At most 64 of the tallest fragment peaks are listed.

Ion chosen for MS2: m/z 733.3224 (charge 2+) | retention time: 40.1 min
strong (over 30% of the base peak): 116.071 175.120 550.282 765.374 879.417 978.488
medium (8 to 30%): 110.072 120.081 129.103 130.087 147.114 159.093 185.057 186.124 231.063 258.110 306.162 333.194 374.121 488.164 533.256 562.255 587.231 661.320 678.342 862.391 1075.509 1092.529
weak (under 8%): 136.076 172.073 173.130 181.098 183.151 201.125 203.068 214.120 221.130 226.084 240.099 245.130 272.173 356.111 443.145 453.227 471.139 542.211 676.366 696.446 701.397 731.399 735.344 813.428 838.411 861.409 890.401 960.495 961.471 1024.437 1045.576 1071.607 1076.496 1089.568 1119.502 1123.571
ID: DDE[Methyl]NVNSQPFMR 70%; or D[Methyl]DENVNSQPFMR 10%; or DD[Methyl]ENVNSQPFMR 10%
Positional isomers that this scan does not fully resolve.
Fragment matches (best match): 175.120 y(1)+; 306.162 y(2)+; 453.227 y(3)+; 550.282 y(4)+; 678.342 y(5)+; 765.374 y(6)+; 879.417 y(7)+; 978.488 y(8)+; 1092.529 y(9)+; 231.063 b(2)+; 374.121 b(3)+; 488.164 b(4)+; 587.231 b(5)+; 533.256 y(4)-NH3+; 661.320 y(5)-NH3+; 861.409 y(7)-H2O+; 862.391 y(7)-NH3+; 1075.509 y(9)-NH3+; 356.111 b(3)-H2O+; 471.139 b(4)-NH3+; 203.068 a(2)+; 186.124 internal-NV-CO; 214.120 internal-NV; 240.099 internal-E[Methyl]N-H2O; 245.130 internal-PF; 258.110 internal-E[Methyl]N; 120.081 F immonium

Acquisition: Proteins were digested with trypsin. Peptide fragmentation: HCD.